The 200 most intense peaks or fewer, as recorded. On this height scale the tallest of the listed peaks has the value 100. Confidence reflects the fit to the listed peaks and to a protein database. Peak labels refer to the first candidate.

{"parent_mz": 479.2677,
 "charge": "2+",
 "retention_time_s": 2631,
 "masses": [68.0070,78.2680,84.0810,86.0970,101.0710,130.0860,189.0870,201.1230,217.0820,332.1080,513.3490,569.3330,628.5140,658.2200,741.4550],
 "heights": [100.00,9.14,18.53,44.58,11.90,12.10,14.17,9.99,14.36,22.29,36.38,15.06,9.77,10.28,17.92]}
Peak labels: 86.0970: L/I immonium, 513.3490: y4, 332.1080: b3, 84.0810: K-NH3 immonium, 741.4550: y6, 217.0820: b2, 189.0870: a2, 130.0860: y1-NH3
Interpretation: SEDLPLRK (90%)
Mods: none
Calculated monoisotopic mass: 956.5291 Da
Mass error: -8.6 ppm
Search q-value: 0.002
Precursor neutral mass: 956.521 Da

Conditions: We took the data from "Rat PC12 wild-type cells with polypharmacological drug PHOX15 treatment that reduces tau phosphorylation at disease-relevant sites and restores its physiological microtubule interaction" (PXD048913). Sample species: Rattus norvegicus. Cleavage enzyme: trypsin. The mass spectrometer was Q Exactive.